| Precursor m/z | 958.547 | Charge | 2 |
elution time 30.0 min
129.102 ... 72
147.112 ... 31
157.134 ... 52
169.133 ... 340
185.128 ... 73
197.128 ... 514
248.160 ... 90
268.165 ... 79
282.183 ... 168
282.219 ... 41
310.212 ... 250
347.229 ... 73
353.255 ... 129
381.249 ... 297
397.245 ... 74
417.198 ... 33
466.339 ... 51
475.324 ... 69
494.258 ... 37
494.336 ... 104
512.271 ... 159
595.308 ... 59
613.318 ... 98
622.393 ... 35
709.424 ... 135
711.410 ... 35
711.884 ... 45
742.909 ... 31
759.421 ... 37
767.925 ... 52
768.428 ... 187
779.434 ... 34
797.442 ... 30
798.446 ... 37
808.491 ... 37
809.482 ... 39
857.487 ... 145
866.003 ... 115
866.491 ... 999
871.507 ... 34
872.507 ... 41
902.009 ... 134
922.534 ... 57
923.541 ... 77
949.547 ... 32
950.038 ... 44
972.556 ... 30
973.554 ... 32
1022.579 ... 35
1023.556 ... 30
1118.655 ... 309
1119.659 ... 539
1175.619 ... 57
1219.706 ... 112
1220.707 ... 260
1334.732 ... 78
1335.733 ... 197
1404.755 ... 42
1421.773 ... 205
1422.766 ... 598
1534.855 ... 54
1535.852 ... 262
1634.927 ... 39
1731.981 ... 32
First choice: IAPVISDTPVN(+0.98)VSFKVTK (0.50)
Precursor neutral mass: 1915.079 Da
Peaks accounted for:
  147.112 y1
  248.160 y2
  347.229 y3
  475.324 y4
  622.393 y5
  709.424 y6
  808.491 y7
  923.541 y8
  1022.579 y9
  1119.659 y10
  1220.707 y11
  1335.733 y12
  1422.766 y13
  711.884 y13++
  1535.852 y14
  768.428 y14++
  1634.927 y15
  1731.981 y16
  866.491 y16++
  902.009 y17++
  185.128 b2
  282.183 b3
  381.249 b4
  494.336 b5
  797.442 b8
  129.102 y1-H2O
  1404.755 y13-H2O
  759.421 y14-H2O++
  857.487 y16-H2O++
  779.434 b8-H2O
  157.134 a2
  353.255 a4
  466.339 a5
  949.547 parent-H2O++
  950.038 parent-NH3++
  169.133 PV-CO internal
  197.128 PV internal
  268.165 APV internal
  310.212 PVI internal
  397.245 PVIS internal
  417.198 ISDT internal
  512.271 PVISD internal
  613.318 PVISDT internal

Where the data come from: This sample is of Akkermansia muciniphila ATCC BAA-835 origin. Experimental condition: strain: MucT (ATCC BAA-835); material: cells; medium: basal medium; treatment: vehicle control; time: 12 h. Digestion protease: trypsin. MS/MS on Orbitrap Exploris 480, fragmentation by HCD.